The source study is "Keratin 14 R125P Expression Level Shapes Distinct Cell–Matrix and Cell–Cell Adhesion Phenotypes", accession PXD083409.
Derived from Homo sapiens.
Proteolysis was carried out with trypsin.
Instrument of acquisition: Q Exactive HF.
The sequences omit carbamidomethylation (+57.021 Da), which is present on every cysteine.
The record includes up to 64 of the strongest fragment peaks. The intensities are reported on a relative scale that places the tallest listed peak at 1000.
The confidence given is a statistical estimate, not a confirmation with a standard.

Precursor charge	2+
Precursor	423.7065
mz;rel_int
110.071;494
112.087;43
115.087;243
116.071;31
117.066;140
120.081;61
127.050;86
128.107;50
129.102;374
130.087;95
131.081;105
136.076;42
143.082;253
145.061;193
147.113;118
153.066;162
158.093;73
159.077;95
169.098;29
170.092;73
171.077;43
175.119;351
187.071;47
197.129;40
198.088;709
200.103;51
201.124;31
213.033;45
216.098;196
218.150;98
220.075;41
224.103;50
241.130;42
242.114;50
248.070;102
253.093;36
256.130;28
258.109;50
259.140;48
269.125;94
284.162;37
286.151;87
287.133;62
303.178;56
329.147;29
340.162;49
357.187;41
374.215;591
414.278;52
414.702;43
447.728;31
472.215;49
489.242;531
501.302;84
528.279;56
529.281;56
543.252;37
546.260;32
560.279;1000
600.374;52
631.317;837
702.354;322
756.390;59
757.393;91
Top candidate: GSAAADAQR, near certain
PTMs: none | Calculated mass: 845.3991 Da | Matched intensity: 71% | Backbone bonds with an ion: 7 of 8 | Termini: one end was not made by the enzyme | Stretches of unproven order: G1-S2
Peak annotations:
ion	m/z
y1	175.119
y2	303.178
y3	374.215
y4	489.242
y5	560.279
y6	631.317
y7	702.354
b2	145.061
b3	216.098
b4	287.133
y1-NH3	158.093
y2-NH3	286.151
y3-NH3	357.187
y4-NH3	472.215
y5-NH3	543.252
b2-H2O	127.050
b3-H2O	198.088
b4-H2O	269.125
b5-H2O	340.162
a2	117.066
a4	259.140
precursor-H2O++	414.702
internal AA-CO	115.087
internal SA-CO	131.081
internal AA	143.082
internal SA	159.077
internal AD	187.071
internal AQ	200.103
internal AAD	258.109
internal AAAD	329.147
immonium R-NH3	112.087